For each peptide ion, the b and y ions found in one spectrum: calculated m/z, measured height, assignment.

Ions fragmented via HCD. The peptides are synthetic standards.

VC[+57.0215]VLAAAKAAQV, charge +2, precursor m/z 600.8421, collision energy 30
260.106	100 b2
359.175	54 b3
729.425	34 y8
842.509	31 y9
658.388	25 y7
941.578	21 y10
587.351	16 y6
516.314	11 y5
472.259	7 b4
246.145	5 y2
955.539	5 b10
118.086	4 y1
543.296	4 b5
614.333	3 b6
442.755	2 b9^2+
542.303	2 b11^2+
685.370	2 b7
884.502	2 b9
317.182	1 y3
551.308	1 y11^2+
813.465	1 b8
1101.609	1 y11

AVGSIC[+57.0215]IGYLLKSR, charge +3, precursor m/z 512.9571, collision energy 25
683.879	100 y12^2+
171.113	13 b2
555.310	10 y9^2+
611.852	7 y10^2+
655.368	6 y11^2+
836.499	5 y7
733.413	2 y13^2+
949.583	2 y8
228.134	1 b3
390.246	1 y3
475.295	1 y8^2+
503.330	1 y4
616.414	1 y5
1109.614	1 y9

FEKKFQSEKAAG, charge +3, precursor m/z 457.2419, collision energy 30
547.304	100 y10^2+
611.825	54 y11^2+
612.325	54 b10^2+
147.076	29 y2
277.118	29 b2
562.283	29 y6
483.256	20 y9^2+
576.806	14 b9^2+
346.208	11 y4
837.410	11 y8
475.251	9 y5
218.114	6 y3
340.692	6 b5^2+
533.308	6 b4
690.342	6 y7
965.505	6 y9
512.759	3 b8^2+

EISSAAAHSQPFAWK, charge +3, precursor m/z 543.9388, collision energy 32
694.341	100 y13^2+
607.309	78 y11^2+
648.350	59 y5
333.192	52 y2
650.825	44 y12^2+
571.791	42 y10^2+
863.441	39 y7
147.113	36 y1
500.754	36 y8^2+
536.272	22 y9^2+
1000.500	22 y8
243.134	20 b2
404.229	19 y3
324.679	8 y5^2+
551.298	8 y4
1071.537	8 y9
488.235	5 b5
776.409	5 y6
750.883	3 y14^2+
384.188	2 b8^2+
630.309	2 b7
854.400	2 b9
1142.574	2 y10

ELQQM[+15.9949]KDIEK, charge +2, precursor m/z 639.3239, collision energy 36
147.113	100 y1
504.266	49 y4
276.155	45 y2
389.239	42 y3
632.361	31 y5
889.408	28 b7
243.134	26 b2
907.455	23 y7
779.397	17 y6
1035.514	11 y8
371.193	9 b3
566.271	9 b9^2+
574.803	8 y9^2+
499.251	7 b4

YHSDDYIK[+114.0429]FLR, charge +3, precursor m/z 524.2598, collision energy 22
677.409	100 y4
781.279	96 b6
435.271	66 y3
894.363	39 b7
339.208	35 y4^2+
568.754	26 b8^2+
618.215	26 b5
635.825	25 y9^2+
395.750	21 y5^2+
477.282	20 y6^2+
301.130	19 b2
175.119	16 y1
288.203	15 y2
698.830	11 b10^2+
790.493	8 y5
503.188	6 b4
704.354	6 y10^2+
391.143	4 b6^2+
447.685	4 b7^2+
534.795	4 y7^2+

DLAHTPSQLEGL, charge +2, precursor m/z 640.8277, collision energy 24
850.405	100 b8
189.123	98 y2
963.489	92 b9
482.248	86 b9^2+
1092.532	76 b10
546.770	67 b10^2+
300.155	60 b3
538.262	57 b5
575.280	45 b11^2+
318.166	37 y3
425.706	28 b8^2+
1149.553	25 b11
132.102	23 y1
431.250	17 y4
229.118	11 b2
722.347	10 b7
437.214	8 b4
743.393	6 y7
1052.537	4 y10
559.309	3 y5
844.441	3 y8

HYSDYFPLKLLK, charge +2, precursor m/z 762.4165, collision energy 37
301.130	100 b2
813.320	60 b6
711.513	35 y6
666.252	28 b5
147.113	25 y1
503.188	23 b4
260.197	21 y2
1023.457	21 b8
501.376	18 y4
373.281	17 y3
1223.703	13 y10
1386.767	7 y11
1021.644	6 y8
388.162	5 b3
632.822	5 b10^2+
858.581	5 y7
455.690	4 b7^2+
910.373	4 b7
1151.552	2 b9

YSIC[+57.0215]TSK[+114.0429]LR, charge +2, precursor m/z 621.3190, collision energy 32
878.451	100 y6
718.421	58 y5
991.535	28 y7
617.373	26 y4
251.103	20 b2
1078.567	17 y8
439.729	14 y6^2+
175.119	7 y1
288.203	6 y2
496.271	6 y7^2+
530.341	5 y3
364.187	1 b3
524.217	1 b4
539.787	1 y8^2+

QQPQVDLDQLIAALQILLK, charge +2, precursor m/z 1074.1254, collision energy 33
982.666	100 y9
946.067	92 y17^2+
869.582	87 y8
257.124	81 b2
1338.836	64 y12
1566.947	58 y14
798.545	57 y7
373.281	55 y3
1095.750	51 y10
260.197	49 y2
614.424	45 y5
727.508	45 y6
1223.809	43 y11
1451.920	40 y13
486.365	38 y4
147.113	32 y1
1666.015	23 y15
354.177	13 b3
1891.126	11 y17
581.304	9 b5

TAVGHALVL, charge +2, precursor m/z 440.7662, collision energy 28
650.362	100 b7
132.102	59 y1
173.092	47 b2
749.430	41 b8
537.278	38 b6
708.440	23 y7
231.170	21 y2
325.685	10 b7^2+
269.143	8 b6^2+
466.241	7 b5
609.372	7 y6
779.477	5 y8
272.160	2 b3
375.219	2 b8^2+
552.350	2 y5
354.724	1 y7^2+